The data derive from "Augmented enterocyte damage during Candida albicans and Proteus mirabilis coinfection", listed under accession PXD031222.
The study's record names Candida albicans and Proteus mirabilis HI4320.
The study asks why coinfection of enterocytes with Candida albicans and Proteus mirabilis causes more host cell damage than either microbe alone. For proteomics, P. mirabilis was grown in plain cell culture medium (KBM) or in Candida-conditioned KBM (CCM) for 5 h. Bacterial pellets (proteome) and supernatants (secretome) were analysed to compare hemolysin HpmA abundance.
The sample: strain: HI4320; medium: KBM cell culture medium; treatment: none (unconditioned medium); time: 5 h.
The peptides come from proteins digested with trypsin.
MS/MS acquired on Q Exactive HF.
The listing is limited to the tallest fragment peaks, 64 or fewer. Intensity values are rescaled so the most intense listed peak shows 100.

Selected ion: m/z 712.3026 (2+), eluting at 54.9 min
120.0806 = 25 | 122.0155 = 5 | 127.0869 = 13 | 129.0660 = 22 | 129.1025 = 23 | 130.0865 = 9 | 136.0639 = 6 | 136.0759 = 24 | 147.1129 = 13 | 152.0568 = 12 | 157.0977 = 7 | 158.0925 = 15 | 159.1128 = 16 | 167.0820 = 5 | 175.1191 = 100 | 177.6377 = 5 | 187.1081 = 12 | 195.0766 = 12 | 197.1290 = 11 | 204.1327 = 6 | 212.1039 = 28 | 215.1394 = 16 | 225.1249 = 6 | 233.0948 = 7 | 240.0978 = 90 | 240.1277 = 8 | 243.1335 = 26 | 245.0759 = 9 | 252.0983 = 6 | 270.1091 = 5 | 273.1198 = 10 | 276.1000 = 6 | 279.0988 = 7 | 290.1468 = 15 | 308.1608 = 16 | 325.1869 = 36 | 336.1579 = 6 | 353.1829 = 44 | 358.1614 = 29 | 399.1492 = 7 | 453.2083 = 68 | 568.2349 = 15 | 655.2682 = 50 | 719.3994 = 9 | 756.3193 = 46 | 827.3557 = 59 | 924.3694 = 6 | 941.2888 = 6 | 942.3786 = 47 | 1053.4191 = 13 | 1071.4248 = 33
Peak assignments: 136.0759 immonium Y | 158.0925 y1-NH3 | 175.1191 y1 | 212.1039 a2 | 215.1394 int IE-CO | 225.1249 int IE-H2O | 240.0978 b2 | 243.1335 int IE | 245.0759 int ED | 273.1198 y2-NH3 | 279.0988 int DY | 290.1468 y2 | 325.1869 a3 | 336.1579 b3-NH3 | 353.1829 b3 | 358.1614 int IED | 453.2083 y3 | 568.2349 y4 | 655.2682 y5 | 756.3193 y6 | 827.3557 y7 | 924.3694 y8-H2O | 942.3786 y8 | 1053.4191 y9-H2O | 1071.4248 y9
Best candidate: [-17.0265]-QQIEDATSDYDR - 99%
PTMs: cyclisation to pyroglutamate on the N-terminus
Formula: C58H86N16O26
Precursor error: +0.5 ppm
Cleavages seen: 10 of 11
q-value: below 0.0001
Taxon: Proteus mirabilis
Residues whose order the peaks leave open: Q1-Q2